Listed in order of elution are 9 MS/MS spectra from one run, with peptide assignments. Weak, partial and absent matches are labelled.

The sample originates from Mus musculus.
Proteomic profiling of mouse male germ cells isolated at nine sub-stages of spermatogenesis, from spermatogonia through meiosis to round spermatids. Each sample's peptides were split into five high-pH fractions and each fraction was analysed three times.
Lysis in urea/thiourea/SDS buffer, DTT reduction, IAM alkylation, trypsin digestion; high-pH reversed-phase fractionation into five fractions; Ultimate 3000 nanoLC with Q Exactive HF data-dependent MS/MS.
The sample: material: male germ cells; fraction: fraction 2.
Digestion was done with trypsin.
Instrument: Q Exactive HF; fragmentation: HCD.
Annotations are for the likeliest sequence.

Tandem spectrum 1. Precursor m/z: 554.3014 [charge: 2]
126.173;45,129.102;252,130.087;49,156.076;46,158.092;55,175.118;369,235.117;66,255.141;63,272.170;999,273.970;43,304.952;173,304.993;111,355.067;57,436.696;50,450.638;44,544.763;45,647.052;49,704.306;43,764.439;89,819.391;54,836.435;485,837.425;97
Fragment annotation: no ion series assigned
Putative peptide: no reliable match

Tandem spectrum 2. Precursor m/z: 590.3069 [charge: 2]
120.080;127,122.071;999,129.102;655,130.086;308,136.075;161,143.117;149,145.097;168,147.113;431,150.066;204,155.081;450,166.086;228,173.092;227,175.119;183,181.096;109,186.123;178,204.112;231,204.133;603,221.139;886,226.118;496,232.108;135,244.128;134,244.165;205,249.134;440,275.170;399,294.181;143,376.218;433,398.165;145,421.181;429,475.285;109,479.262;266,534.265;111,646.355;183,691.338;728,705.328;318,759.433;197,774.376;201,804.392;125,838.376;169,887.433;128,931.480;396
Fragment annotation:
y1: 147.113
y2: 275.170
b2: 244.128
y1-H2O: 129.102
y1-NH3: 130.086
y4-H2O: 534.265
b2-H2O: 226.118
b6-NH3: 774.376
b7-H2O: 887.433
immonium Y: 136.075
Putative peptide: KDRLDYNQK [about even, 45%]

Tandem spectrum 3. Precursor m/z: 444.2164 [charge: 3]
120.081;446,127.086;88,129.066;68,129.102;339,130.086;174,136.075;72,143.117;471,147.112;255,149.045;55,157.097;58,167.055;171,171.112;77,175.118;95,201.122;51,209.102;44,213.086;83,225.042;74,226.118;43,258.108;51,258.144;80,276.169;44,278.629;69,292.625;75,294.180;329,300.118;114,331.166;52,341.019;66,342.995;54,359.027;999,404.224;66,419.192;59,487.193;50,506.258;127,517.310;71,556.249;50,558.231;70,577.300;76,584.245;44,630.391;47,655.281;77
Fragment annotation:
y1: 147.112
y2: 294.180
y4: 506.258
y5: 577.300
b2: 171.112
y1-H2O: 129.102
y1-NH3: 130.086
y2-H2O: 276.169
a2: 143.117
int PSD: 300.118
int SDFH: 487.193
int PSDFH: 584.245
int PSDFHA: 655.281
immonium F: 120.081
Putative peptide: GLPSDFHAPDFK [highly likely, 90%]
Modified residues: none

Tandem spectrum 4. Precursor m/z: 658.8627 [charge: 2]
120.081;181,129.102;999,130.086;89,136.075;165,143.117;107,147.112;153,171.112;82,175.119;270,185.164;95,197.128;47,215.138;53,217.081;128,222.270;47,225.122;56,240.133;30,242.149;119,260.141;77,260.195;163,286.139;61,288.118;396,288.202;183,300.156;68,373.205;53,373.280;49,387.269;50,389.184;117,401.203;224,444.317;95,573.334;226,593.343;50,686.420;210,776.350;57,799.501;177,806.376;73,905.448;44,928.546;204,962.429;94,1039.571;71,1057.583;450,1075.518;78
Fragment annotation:
y1: 175.119
y3: 387.269
y5: 573.334
y6: 686.420
y7: 799.501
y8: 928.546
y9: 1057.583
y10²⁺: 593.343
b2: 260.141
b3: 389.184
y9-H2O: 1039.571
int IGE: 300.156
Putative peptide: MKEELIGELVR [almost certain, 99%]
Modified residues: none

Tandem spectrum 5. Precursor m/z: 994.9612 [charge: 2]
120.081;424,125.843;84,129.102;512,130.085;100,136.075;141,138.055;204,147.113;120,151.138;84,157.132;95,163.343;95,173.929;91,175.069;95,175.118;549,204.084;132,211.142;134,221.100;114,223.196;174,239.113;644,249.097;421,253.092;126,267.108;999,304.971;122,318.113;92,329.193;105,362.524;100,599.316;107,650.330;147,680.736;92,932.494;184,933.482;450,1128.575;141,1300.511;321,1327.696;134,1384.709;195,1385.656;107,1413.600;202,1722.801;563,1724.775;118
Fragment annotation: no ion series assigned
Putative peptide: no reliable match

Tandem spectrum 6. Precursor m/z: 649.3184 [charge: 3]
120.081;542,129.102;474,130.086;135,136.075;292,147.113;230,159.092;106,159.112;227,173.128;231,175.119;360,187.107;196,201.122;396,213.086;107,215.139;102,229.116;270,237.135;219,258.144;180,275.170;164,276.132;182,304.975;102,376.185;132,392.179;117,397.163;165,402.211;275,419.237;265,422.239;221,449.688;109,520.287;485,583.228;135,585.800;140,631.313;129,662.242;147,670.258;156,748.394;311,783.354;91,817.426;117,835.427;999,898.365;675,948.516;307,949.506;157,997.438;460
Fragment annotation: no ion series assigned
Putative peptide: no peptide assigned

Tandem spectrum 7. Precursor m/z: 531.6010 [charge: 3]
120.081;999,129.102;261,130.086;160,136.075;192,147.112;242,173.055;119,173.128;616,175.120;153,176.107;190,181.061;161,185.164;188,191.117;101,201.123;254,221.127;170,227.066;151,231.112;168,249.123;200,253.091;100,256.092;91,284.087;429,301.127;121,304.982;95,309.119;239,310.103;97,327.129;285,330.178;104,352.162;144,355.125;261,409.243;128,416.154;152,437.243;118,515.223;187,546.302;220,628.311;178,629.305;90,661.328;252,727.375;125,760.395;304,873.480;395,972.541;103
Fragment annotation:
y1: 175.120
y6: 661.328
y7: 760.395
y8: 873.480
y8²⁺: 437.243
Putative peptide: SMEASLTIVAANETR [more likely than not, 75%]

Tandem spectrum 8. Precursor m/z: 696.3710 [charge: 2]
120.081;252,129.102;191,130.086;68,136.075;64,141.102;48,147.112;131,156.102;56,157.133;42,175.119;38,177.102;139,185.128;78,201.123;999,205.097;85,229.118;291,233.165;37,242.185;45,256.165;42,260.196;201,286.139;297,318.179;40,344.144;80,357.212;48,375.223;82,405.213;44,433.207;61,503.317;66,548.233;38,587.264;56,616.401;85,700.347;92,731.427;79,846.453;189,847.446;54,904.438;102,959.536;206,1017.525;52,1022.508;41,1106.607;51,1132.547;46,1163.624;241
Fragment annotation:
y1: 147.112
y2: 260.196
y3: 375.223
y4: 503.317
y5: 616.401
y6: 731.427
y7: 846.453
y8: 959.536
y9: 1106.607
y10: 1163.624
b2: 229.118
b3: 286.139
b4: 433.207
b9: 1017.525
b10: 1132.547
y1-H2O: 129.102
y1-NH3: 130.086
y2-H2O: 242.185
y3-H2O: 357.212
a2: 201.123
a4: 405.213
int GF-CO: 177.102
int GF: 205.097
int IGF: 318.179
int LDD: 344.144
immonium F: 120.081
Putative peptide: DIGFLDDLKDLK [almost certain, 99%]
Modified residues: none

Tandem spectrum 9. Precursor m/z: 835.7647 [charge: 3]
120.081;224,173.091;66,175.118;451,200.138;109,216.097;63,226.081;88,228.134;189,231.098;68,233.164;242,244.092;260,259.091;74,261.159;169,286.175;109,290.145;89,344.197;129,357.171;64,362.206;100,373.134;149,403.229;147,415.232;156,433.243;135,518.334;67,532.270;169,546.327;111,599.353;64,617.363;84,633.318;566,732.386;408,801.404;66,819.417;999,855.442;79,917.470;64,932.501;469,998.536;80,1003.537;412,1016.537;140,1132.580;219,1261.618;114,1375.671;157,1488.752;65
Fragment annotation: no ion series assigned
Putative peptide: none found